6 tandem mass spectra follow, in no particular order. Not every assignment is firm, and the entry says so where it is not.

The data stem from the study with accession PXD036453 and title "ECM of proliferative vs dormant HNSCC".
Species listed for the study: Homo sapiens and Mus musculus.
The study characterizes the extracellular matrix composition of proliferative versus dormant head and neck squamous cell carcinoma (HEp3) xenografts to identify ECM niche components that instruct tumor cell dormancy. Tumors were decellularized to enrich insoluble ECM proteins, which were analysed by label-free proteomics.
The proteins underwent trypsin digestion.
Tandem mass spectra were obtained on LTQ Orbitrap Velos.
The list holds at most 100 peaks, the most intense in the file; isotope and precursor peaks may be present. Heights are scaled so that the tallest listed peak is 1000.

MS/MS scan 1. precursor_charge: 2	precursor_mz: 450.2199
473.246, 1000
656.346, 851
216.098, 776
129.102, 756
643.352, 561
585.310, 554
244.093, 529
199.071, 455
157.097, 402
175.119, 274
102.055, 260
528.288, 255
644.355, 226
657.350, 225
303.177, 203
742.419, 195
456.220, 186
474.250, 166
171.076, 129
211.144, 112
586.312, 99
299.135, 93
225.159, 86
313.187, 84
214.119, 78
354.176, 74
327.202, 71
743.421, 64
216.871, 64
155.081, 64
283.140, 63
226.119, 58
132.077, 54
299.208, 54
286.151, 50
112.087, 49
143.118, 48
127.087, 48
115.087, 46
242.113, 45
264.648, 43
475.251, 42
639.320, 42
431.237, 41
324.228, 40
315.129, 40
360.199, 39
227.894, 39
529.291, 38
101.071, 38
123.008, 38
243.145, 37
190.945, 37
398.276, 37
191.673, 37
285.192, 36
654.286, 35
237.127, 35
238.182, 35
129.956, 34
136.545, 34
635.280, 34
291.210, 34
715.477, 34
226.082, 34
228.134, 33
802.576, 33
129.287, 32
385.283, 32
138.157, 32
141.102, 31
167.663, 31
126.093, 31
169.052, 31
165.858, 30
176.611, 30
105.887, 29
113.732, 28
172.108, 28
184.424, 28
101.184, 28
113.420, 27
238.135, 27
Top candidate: (+57.02)-GEAGPQGAR
Est. probability: 65%
Peak assignments: 656.346 = y7, 216.098 = a2, 585.310 = y6, 244.093 = b2, 175.119 = y1, 102.055 = imm(E), 528.288 = y5, 657.350 = y7 iso1, 303.177 = y3, 586.312 = y6 iso1, 354.176 = internal-AGPQ, 283.140 = internal-GPQ, 226.119 = internal-AGP, 286.151 = y3-NH3, 112.087 = imm(R-NH3), 264.648 = y5²⁺, 639.320 = y7-NH3, 431.237 = y4, 315.129 = b3, 529.291 = y5 iso1, 101.071 = imm(Q), 654.286 = b7, 226.082 = b2-H2O

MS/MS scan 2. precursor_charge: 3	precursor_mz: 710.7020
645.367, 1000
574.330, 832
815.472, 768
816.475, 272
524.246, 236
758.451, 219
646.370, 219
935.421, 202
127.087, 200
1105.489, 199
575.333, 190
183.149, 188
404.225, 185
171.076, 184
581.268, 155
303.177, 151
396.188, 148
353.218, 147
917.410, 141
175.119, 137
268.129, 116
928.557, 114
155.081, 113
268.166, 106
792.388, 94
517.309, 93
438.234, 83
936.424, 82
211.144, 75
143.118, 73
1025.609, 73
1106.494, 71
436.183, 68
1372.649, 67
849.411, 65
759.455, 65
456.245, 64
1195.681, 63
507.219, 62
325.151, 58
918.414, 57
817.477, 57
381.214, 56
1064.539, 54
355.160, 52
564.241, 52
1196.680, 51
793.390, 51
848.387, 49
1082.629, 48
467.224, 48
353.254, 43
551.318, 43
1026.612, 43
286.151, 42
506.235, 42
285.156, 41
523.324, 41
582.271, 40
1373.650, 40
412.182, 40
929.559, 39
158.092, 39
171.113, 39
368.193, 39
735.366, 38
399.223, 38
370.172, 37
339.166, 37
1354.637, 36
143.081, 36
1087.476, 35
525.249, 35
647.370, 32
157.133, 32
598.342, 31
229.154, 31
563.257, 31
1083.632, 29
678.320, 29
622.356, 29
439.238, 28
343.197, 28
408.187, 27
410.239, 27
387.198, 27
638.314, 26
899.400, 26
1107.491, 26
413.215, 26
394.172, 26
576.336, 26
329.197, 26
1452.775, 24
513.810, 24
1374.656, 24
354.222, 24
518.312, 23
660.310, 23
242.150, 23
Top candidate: GPP(+15.99)GAQGPP(+15.99)GSP(+15.99)GPLGIAGLTGAR
Est. probability: 70%
Could also be: GP(+15.99)PGAQGPP(+15.99)GSP(+15.99)GPLGIAGLTGAR (prob. 5%)
Peak assignments (top candidate): 645.367 = y7, 574.330 = y6, 815.472 = y9, 816.475 = y9 iso1, 524.246 = b6, 758.451 = y8, 646.370 = y7 iso1, 935.421 = b11, 127.087 = a2, 1105.489 = b13, 575.333 = y6 iso1, 183.149 = internal-PL-CO, 404.225 = y4, 171.076 = internal-P(+15.99)G, 581.268 = b7, 303.177 = y3, 396.188 = b5, 917.410 = b11-H2O, 175.119 = y1, 268.129 = b3, 928.557 = y10, 155.081 = b2, 268.166 = internal-GPL, 517.309 = y5, 438.234 = internal-P(+15.99)GPLG, 936.424 = b11 iso1, 211.144 = internal-PL, 143.118 = internal-LG-CO, 1025.609 = y11, 1106.494 = b13 iso1, 1372.649 = b16, 759.455 = y8 iso1, 1195.681 = y13, 507.219 = b6-NH3, 325.151 = b4, 918.414 = b11-H2O iso1, 817.477 = y9 iso2, 381.214 = internal-P(+15.99)GPL, 355.160 = internal-PP(+15.99)GS, 564.241 = b7-NH3, 1196.680 = y13 iso1, 848.387 = b10, 1082.629 = y12, 467.224 = internal-PP(+15.99)GAQ, 551.318 = internal-P(+15.99)GPLGI, 1026.612 = y11 iso1, 286.151 = y3-NH3, 506.235 = b6-H2O, 582.271 = b7 iso1, 1373.650 = b16 iso1, 929.559 = y10 iso1, 158.092 = y1-NH3, 171.113 = internal-LG, 368.193 = a5, 370.172 = internal-P(+15.99)GAQ, 339.166 = internal-PP(+15.99)GA, 1354.637 = b16-H2O, 143.081 = internal-P(+15.99)G-CO, 1087.476 = b13-H2O, 525.249 = b6 iso1, 647.370 = y7 iso2, 598.342 = y13²⁺, 563.257 = b7-H2O, 1083.632 = y12 iso1, 678.320 = b8, 439.238 = internal-P(+15.99)GPLG iso1, 343.197 = internal-AGLT, 387.198 = y4-NH3, 1107.491 = b13 iso2, 576.336 = y6 iso2, 1452.775 = y16, 1374.656 = b16 iso2, 518.312 = y5 iso1, 660.310 = b8-H2O, 242.150 = internal-GIA

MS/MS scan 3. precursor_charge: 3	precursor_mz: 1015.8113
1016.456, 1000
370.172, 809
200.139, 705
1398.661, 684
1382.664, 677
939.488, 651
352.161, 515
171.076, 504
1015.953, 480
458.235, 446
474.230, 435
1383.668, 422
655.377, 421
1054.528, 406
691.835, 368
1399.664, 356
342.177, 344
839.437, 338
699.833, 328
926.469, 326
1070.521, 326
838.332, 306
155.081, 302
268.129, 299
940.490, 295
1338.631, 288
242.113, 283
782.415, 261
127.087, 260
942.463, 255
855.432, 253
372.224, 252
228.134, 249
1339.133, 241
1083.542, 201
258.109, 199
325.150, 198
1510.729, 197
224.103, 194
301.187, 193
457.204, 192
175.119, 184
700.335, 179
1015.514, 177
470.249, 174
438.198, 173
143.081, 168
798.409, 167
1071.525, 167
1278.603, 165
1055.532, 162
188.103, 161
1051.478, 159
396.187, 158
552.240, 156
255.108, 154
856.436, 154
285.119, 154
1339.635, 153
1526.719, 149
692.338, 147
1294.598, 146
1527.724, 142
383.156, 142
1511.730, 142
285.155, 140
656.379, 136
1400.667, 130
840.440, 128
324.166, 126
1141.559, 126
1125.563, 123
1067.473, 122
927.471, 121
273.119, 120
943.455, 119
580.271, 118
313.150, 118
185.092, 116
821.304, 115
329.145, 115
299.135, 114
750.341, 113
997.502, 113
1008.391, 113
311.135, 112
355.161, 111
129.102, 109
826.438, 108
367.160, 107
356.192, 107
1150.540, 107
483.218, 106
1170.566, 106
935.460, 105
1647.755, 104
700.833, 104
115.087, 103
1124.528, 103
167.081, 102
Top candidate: GPSGAP(+15.99)GPDGNKGEAGAVGAPGSAGASGPGGLP(+15.99)GER
Est. probability: 30%
Could also be: GPSGAPGPDGNKGEAGAVGAP(+15.99)GSAGASGPGGLP(+15.99)GER (prob. 30%)
Peak assignments (top candidate): 370.172 = b5, 1382.664 = y16, 352.161 = b5-H2O, 474.230 = y4, 1383.668 = y16 iso1, 691.835 = y16²⁺, 342.177 = y7-H2O²⁺, 1070.521 = y12, 155.081 = b2, 268.129 = internal-P(+15.99)GP, 1338.631 = y31²⁺, 242.113 = b3, 127.087 = a2, 942.463 = y10, 855.432 = y9, 228.134 = internal-GAV, 1339.133 = y31²⁺ iso1, 258.109 = internal-GEA, 1510.729 = y18, 224.103 = b3-H2O, 457.204 = y4-NH3, 175.119 = y1, 798.409 = y8, 1071.525 = y12 iso1, 1051.478 = b12, 856.436 = y9 iso1, 1339.635 = y31²⁺ iso2, 692.338 = y16²⁺ iso1, 383.156 = internal-P(+15.99)GPD, 1511.730 = y18 iso1, 285.155 = y5-H2O²⁺, 1141.559 = y13, 273.119 = internal-GSAG, 313.150 = internal-PSGA, 329.145 = internal-SGAP(+15.99), 299.135 = b4, 483.218 = b6

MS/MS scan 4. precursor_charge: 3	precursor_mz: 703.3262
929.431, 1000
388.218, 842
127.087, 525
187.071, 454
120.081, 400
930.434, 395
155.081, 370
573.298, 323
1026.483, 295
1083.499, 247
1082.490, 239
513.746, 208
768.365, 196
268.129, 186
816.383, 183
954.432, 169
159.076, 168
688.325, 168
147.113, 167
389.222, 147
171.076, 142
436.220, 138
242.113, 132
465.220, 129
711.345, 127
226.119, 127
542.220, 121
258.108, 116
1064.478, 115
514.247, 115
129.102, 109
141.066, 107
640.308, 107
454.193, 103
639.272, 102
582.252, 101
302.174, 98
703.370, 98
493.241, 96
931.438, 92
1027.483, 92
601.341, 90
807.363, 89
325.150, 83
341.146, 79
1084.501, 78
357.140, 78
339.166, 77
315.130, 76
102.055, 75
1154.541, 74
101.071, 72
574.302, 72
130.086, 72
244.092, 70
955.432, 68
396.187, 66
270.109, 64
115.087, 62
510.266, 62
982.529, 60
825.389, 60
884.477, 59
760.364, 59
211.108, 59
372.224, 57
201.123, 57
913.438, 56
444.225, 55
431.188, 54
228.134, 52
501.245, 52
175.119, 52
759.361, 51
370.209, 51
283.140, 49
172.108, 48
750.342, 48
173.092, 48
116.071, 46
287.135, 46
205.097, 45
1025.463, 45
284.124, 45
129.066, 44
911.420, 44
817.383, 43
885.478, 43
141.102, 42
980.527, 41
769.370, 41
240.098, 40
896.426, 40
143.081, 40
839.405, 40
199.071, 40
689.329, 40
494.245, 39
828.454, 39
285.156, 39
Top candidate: GEAGPP(+15.99)GPAGFAGPP(+15.99)GADGQP(+15.99)GAK
Est. probability: 70%
Peak assignments: 929.431 = y10, 388.218 = y4, 127.087 = internal-GP-CO, 187.071 = b2, 120.081 = imm(F), 930.434 = y10 iso1, 155.081 = internal-GP, 573.298 = y6, 1026.483 = y11, 1083.499 = y12, 1082.490 = b13, 513.746 = y11²⁺, 268.129 = internal-GPP(+15.99), 816.383 = y9, 954.432 = b11, 159.076 = a2, 688.325 = y7, 147.113 = y1, 389.222 = y4 iso1, 171.076 = internal-P(+15.99)G, 436.220 = internal-PP(+15.99)GPA, 242.113 = internal-QP(+15.99), 465.220 = y10²⁺, 226.119 = internal-AGP, 542.220 = internal-P(+15.99)GADGQ, 258.108 = b3, 1064.478 = b13-H2O, 514.247 = y11²⁺ iso1, 129.102 = y1-H2O, 454.193 = internal-PP(+15.99)GAD, 582.252 = b7, 493.241 = internal-PP(+15.99)GPAG, 931.438 = y10 iso2, 1027.483 = y11 iso1, 807.363 = b10, 325.150 = internal-GPP(+15.99)G, 1084.501 = y12 iso1, 357.140 = internal-P(+15.99)GAD, 339.166 = internal-AGPP(+15.99), 315.130 = b4, 102.055 = imm(E), 1154.541 = y13, 101.071 = imm(Q), 574.302 = y6 iso1, 130.086 = y1-NH3, 244.092 = internal-GAD, 955.432 = b11 iso1, 396.187 = internal-P(+15.99)GPAG, 211.108 = internal-PP(+15.99), 201.123 = y2-NH3, 444.225 = internal-PAGFA, 501.245 = internal-PAGFAG, 759.361 = y8, 370.209 = y4-H2O, 283.140 = internal-GPAG, 750.342 = b9, 287.135 = a4, 205.097 = internal-GF, 1025.463 = b12, 129.066 = internal-AG, 911.420 = y10-H2O, 817.383 = y9 iso1, 240.098 = b3-H2O, 143.081 = internal-P(+15.99)G-CO, 689.329 = y7 iso1, 494.245 = internal-PP(+15.99)GPAG iso1

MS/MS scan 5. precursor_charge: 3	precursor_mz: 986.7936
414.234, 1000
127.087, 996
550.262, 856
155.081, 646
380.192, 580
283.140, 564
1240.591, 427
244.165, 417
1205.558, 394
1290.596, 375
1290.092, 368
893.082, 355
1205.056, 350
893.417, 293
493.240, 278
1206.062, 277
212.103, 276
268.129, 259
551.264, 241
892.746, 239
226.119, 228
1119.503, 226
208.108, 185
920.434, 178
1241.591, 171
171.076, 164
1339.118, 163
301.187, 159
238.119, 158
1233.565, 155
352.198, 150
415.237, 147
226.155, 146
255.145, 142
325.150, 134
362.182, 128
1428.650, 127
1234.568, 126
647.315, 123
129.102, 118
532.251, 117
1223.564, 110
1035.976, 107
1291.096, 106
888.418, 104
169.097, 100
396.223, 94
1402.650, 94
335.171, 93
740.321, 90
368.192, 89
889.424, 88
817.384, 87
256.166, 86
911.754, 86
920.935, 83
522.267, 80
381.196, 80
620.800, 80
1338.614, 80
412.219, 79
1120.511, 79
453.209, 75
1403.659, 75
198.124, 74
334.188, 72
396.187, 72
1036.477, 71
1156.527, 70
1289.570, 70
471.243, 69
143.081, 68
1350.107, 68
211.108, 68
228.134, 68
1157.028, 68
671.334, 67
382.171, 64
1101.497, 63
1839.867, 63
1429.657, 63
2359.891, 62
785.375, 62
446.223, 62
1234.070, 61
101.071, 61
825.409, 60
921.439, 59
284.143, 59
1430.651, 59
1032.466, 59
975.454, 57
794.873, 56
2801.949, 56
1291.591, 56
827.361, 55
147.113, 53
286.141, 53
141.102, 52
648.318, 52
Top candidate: GPAGPP(+15.99)GPP(+15.99)GASGSP(+15.99)GLQGMP(+15.99)GERGGP(+15.99)GSP(+15.99)GPK
Est. probability: 75%
Peak assignments: 414.234 = y4, 127.087 = a2, 550.262 = b7, 155.081 = b2, 380.192 = b5, 283.140 = b4, 1240.591 = y13, 244.165 = y2, 1205.558 = y26²⁺ iso1, 1290.596 = y28²⁺ iso1, 1290.092 = y28²⁺, 1205.056 = y26²⁺, 493.240 = b6, 1206.062 = y26²⁺ iso2, 268.129 = internal-GPP(+15.99), 551.264 = b7 iso1, 226.119 = b3, 1119.503 = b14, 208.108 = b3-H2O, 920.434 = y19²⁺, 1241.591 = y13 iso1, 171.076 = internal-P(+15.99)G, 1339.118 = y29²⁺ iso1, 301.187 = y3, 1233.565 = y27²⁺, 352.198 = a5, 415.237 = y4 iso1, 226.155 = y2-H2O, 255.145 = a4, 325.150 = internal-GPP(+15.99)G, 362.182 = b5-H2O, 1428.650 = y15, 1234.568 = y27²⁺ iso2, 647.315 = b8, 129.102 = y1-H2O, 532.251 = b7-H2O, 1223.564 = y13-NH3, 1035.976 = y22²⁺, 1291.096 = y28²⁺ iso2, 888.418 = b11, 169.097 = internal-PA, 396.223 = y4-H2O, 1402.650 = b17, 889.424 = b11 iso1, 817.384 = b10, 911.754 = y30³⁺, 920.935 = y19²⁺ iso1, 522.267 = a7, 381.196 = b5 iso1, 620.800 = y13²⁺, 1338.614 = y29²⁺, 412.219 = internal-P(+15.99)GLQ, 1120.511 = b14 iso1, 1403.659 = b17 iso1, 198.124 = a3, 1036.477 = y22²⁺ iso1, 1156.527 = y25²⁺, 1289.570 = b16, 471.243 = y10²⁺, 143.081 = internal-P(+15.99)G-CO, 211.108 = internal-PP(+15.99), 1157.028 = y25²⁺ iso1, 671.334 = y7, 1101.497 = b14-H2O, 1839.867 = y19, 1429.657 = y15 iso1, 785.375 = y9, 1234.070 = y27²⁺ iso1, 101.071 = imm(Q), 921.439 = y19²⁺ iso2, 284.143 = b4 iso1, 1430.651 = y15 iso2, 1032.466 = b13, 975.454 = b12, 1291.591 = y28²⁺ iso3, 147.113 = y1, 141.102 = internal-PA-CO, 648.318 = b8 iso1

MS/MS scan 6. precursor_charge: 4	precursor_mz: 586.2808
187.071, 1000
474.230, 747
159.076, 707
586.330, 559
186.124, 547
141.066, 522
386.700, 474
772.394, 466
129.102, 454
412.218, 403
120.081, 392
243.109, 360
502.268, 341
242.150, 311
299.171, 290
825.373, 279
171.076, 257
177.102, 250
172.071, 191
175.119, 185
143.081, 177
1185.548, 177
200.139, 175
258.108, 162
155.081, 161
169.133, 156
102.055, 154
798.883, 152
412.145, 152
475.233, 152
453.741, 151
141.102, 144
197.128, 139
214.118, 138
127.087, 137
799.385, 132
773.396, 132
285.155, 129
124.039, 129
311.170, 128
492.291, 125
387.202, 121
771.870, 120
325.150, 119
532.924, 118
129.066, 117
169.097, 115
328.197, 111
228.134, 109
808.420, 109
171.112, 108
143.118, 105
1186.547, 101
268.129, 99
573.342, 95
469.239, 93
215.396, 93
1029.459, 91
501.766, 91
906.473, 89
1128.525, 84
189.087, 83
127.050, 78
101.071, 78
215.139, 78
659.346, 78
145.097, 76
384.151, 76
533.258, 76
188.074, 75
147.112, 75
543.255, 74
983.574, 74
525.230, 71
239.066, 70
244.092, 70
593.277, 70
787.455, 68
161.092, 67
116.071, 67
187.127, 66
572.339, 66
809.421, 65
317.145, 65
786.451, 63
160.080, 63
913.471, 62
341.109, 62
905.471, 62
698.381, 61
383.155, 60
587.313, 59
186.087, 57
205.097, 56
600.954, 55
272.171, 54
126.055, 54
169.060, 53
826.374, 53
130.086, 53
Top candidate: GEAGNIGFP(+15.99)GP(+15.99)KGPSGDP(+15.99)GKP(+15.99)GER
Est. probability: 40%
Peak assignments: 187.071 = b2, 474.230 = y4, 159.076 = a2, 386.700 = y7²⁺, 772.394 = y7, 412.218 = internal-P(+15.99)GP(+15.99)K, 120.081 = imm(F), 243.109 = internal-AGN, 299.171 = internal-GP(+15.99)K, 175.119 = y1, 1185.548 = y12, 258.108 = b3, 102.055 = imm(E), 798.883 = y16²⁺, 412.145 = b5-NH3, 475.233 = y4 iso1, 799.385 = y16²⁺ iso1, 773.396 = y7 iso1, 285.155 = internal-GNI, 387.202 = y7²⁺ iso1, 532.924 = y16³⁺, 1186.547 = y12 iso1, 469.239 = internal-P(+15.99)GP(+15.99)KG, 1029.459 = b11, 1128.525 = y11, 659.346 = y6, 533.258 = y16³⁺ iso1, 188.074 = b2 iso1, 525.230 = b6-NH3, 593.277 = y12²⁺, 160.080 = a2 iso1, 600.954 = y18³⁺, 169.060 = b2-H2O